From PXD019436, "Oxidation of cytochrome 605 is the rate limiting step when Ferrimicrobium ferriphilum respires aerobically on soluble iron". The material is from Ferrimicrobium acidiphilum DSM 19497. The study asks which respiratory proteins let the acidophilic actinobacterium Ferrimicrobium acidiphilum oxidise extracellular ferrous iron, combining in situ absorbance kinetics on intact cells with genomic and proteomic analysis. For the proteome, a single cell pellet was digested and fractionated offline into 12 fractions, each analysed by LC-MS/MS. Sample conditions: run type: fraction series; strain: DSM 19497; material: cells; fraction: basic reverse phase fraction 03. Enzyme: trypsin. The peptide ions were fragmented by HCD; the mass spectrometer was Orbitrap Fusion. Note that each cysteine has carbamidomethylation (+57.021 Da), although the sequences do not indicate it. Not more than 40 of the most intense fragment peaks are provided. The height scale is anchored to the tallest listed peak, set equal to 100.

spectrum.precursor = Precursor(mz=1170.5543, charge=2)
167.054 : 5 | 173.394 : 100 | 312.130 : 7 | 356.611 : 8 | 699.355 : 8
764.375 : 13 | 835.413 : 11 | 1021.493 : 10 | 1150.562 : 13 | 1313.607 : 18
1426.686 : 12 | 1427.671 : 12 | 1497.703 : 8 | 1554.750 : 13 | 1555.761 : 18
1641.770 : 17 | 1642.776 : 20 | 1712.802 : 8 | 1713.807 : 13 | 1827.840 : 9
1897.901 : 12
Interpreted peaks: y(7) = 764.375, y(8) +A = 835.413, y(9) +W = 1021.493, y(11) +YE = 1313.607, y(12) +L = 1426.686, y(13) +A = 1497.703, y(14) +G = 1554.750, y(15) +S = 1641.770, y(16) +A = 1712.802, y(18) +AN = 1897.901, b(8) = 699.355, b(4)-H2O = 312.130, y(14) isotope = 1555.761, y(15) isotope = 1642.776, y(16) isotope = 1713.807
Candidate: ANGSIANASGALYEWAGGYAFHL (0.90)
PTMs: none | Monoisotopic mass: 2339.0971 Da | Error: -1.3 ppm | Matched intensity: 56% | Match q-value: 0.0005 | Protein: Uncharacterized protein (FEAC_09450, A0A0D8FVC6) | Organism: Ferrimicrobium acidiphilum | Termini: one end was not made by the enzyme | Residues whose order the peaks leave open: A1-I5, A6-N7, Y13-E14, G17-L23